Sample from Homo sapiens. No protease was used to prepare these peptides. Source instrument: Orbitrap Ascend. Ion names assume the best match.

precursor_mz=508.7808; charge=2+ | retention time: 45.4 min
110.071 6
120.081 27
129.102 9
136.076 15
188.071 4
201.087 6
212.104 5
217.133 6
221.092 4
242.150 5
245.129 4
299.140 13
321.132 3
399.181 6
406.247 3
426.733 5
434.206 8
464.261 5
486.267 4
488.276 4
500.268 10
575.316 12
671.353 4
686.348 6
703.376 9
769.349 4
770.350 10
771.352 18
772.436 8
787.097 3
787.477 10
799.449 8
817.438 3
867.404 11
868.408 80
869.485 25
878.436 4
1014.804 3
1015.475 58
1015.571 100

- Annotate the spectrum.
  120.081 -> immonium F, 201.087 -> y2-NH3+, 217.133 -> a2+, 245.129 -> b2+, 426.733 -> y8-NH3++, 464.261 -> b8++, 500.268 -> precursor-NH3++, 671.353 -> b6+, 772.436 -> y7+, 799.449 -> b7+, 869.485 -> y8+

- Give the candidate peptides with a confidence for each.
  FPNALQKQA
How sure: 99%

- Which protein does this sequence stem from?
  DNA-binding protein RFX7 (RFX7, Q2KHR2), residues 1236 to 1244.

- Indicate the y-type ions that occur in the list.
  y7 and y8.

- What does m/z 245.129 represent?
  You are looking at b2+ at m/z 245.129, which corresponds to the first 2 residues (FP), charge 1+.

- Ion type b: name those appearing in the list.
  b2, b6, b7 and b8.